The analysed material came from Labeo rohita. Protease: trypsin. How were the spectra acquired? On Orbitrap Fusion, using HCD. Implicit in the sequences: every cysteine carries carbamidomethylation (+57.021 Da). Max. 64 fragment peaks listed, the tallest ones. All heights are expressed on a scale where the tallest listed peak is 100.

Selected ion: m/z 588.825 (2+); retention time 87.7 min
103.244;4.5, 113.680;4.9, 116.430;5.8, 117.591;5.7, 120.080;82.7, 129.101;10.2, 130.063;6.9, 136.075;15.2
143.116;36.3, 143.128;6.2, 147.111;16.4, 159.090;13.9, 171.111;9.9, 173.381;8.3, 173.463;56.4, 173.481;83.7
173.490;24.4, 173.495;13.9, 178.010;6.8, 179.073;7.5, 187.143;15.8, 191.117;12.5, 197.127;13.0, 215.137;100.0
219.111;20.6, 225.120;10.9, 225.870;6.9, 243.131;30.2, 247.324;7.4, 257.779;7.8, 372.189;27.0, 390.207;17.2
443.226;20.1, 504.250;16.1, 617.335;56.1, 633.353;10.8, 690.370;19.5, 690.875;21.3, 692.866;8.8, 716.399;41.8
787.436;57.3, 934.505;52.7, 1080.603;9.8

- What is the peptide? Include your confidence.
  ELFAVLNGWK
Confidence: confident

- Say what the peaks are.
  120.080 immonium F, 129.101 y1-H2O, 143.116 AV-CO internal, 147.111 y1, 159.090 immonium W, 171.111 AV internal, 191.117 FA-CO internal, 215.137 a2, 219.111 FA internal, 225.120 b2-H2O, 243.131 b2, 372.189 b3-H2O, 390.207 y3, 443.226 b4-H2O, 504.250 y4, 617.335 y5, 716.399 y6, 934.505 y8

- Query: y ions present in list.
  y1, y3, y4, y5, y6 and y8.

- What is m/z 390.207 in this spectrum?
  m/z 390.207 is labelled y3, which refers to the last 3 residues (GWK), charge 1+.

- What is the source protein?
  Sorcin-like isoform X1 (ROHU_015517, A0A498NPI3), residues 125 to 134.